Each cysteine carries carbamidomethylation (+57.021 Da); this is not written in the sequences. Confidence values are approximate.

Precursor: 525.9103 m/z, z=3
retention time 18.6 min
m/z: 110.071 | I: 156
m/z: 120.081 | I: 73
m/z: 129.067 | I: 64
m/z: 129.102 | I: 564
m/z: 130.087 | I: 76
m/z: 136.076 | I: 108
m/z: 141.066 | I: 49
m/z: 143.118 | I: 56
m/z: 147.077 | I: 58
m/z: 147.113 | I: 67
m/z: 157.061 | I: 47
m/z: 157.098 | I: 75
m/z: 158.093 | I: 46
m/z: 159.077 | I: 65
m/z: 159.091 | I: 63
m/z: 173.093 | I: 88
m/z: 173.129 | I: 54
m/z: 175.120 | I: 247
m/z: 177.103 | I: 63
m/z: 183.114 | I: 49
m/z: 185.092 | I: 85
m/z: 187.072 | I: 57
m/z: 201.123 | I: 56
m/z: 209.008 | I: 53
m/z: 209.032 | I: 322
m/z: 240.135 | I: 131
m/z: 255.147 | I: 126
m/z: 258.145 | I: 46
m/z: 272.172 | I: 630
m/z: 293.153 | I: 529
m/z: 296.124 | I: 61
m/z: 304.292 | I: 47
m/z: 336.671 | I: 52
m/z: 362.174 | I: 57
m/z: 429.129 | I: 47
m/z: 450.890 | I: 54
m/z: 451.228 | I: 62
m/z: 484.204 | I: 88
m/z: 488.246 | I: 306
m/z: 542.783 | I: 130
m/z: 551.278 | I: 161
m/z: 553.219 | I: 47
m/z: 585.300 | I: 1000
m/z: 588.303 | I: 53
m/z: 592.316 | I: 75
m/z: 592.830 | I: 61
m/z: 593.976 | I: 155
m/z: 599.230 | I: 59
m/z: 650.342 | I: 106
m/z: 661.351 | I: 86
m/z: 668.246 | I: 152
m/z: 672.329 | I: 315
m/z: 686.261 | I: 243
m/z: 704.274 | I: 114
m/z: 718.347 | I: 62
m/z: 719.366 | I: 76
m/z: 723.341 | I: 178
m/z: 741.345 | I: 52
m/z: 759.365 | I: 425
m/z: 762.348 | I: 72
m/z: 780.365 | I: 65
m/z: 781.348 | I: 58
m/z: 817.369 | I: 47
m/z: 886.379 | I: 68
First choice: EKEDDSLSSPSEPR - very strong
Molecular formula: C63H102N18O29 | Theoretical neutral mass: 1574.7060 Da | Matched intensity: 53% | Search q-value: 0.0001 | Protein match: DNA-directed RNA polymerase II RPB9 (TGGT1_202690, S7UVK2) | Position in protein: 136-149 | Precursor neutral mass: 1574.709 Da
Peak labels: 158.093: y1-NH3+, 173.129: internal SL-CO, 175.120: y1+, 183.114: internal SL-H2O, 185.092: b3-H2O++, 201.123: internal SL, 240.135: b2-H2O+, 255.147: y2-NH3+, 258.145: b2+, 272.172: y2+, 293.153: y5++, 336.671: y6++, 484.204: b4-H2O+, 488.246: y4+, 585.300: y5+, 599.230: b5-H2O+, 672.329: y6+, 686.261: b6-H2O+, 704.274: b6+, 759.365: y7+, 886.379: b8-H2O+

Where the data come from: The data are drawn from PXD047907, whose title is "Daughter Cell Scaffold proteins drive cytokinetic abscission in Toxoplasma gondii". organism=Toxoplasma gondii GT1. The study characterises Daughter Cell Scaffold proteins (DCS1, DCS2, PP2A-B2/DCS3) needed for cytokinetic abscission in Toxoplasma gondii tachyzoites. HA-tagged auxin-degradable strains and the parental Tir1 strain were used in anti-HA co-immunoprecipitations, with input and bound fractions analysed by mass spectrometry to find interacting partners. Sample conditions: material: tachyzoites. The sample was digested using trypsin. Acquired on Q Exactive.